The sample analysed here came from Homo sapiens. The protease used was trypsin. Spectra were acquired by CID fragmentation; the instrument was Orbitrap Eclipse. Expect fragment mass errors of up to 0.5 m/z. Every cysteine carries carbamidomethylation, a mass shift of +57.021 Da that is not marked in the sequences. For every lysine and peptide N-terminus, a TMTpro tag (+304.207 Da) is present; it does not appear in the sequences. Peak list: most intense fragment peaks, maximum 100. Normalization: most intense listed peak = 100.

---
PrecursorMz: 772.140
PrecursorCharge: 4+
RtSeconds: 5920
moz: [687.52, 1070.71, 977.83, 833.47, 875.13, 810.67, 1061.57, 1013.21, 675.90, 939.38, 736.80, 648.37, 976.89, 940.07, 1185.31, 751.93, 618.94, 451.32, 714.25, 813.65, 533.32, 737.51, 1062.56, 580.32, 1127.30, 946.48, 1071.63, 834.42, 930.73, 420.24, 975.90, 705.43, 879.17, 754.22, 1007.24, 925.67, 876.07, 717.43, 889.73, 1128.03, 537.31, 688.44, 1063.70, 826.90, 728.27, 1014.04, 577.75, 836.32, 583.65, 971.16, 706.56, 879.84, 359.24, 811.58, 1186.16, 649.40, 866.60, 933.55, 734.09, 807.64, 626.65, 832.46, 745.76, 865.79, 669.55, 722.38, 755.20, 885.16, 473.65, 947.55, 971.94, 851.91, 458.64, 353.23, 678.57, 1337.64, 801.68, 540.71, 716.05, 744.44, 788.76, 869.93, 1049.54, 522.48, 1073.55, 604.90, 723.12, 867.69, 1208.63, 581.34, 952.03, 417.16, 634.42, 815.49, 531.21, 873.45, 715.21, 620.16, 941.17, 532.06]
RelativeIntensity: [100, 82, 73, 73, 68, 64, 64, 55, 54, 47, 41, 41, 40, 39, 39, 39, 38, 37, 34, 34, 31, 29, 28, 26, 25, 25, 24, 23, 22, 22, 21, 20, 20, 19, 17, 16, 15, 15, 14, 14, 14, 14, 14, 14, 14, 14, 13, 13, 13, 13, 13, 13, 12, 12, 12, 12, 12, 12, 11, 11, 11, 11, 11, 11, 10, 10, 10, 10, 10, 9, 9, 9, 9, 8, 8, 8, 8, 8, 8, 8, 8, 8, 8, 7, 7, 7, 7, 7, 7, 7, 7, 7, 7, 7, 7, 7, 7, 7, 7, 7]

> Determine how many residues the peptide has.
20 residues long.

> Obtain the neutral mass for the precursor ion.
3084.531 Da. Working: subtract the proton mass 1.00728 from the m/z, then multiply by 4.

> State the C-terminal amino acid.
K (lysine).

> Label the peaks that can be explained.
451.32 = y1 | 580.32 = y2 | 717.43 = y3 | 359.24 = y3 2+ | 832.46 = y4 | 1073.55 = y6 | 537.31 = y6 2+ | 618.94 = y7 2+ | 687.52 = y8 2+ | 810.67 = y10 2+ | 875.13 = y11 2+ | 939.38 = y12 2+ | 1013.21 = y13 2+ | 675.90 = y13 3+ | 1070.71 = y14 2+ | 714.25 = y14 3+ | 1127.30 = y15 2+ | 751.93 = y15 3+ | 813.65 = y17 3+ | 420.24 = b1 | 533.32 = b2 | 648.37 = b3 | 705.43 = b4 | 833.47 = b5 | 946.48 = b6 | 1061.57 = b7 | 1208.63 = b8 | 1337.64 = b9 | 734.09 = b10 2+ | 807.64 = b11 2+ | 925.67 = b13 2+ | 1007.24 = b14 2+ | 1128.03 = b16 2+ | 1185.31 = b17 2+ | 581.34 = y2 13C | 649.40 = b3 13C | 834.42 = b5 13C | 947.55 = b6 13C | 1062.56 = b7 13C

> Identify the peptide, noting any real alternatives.
DLDGQLDFEEFVHYLQDHEK [99%]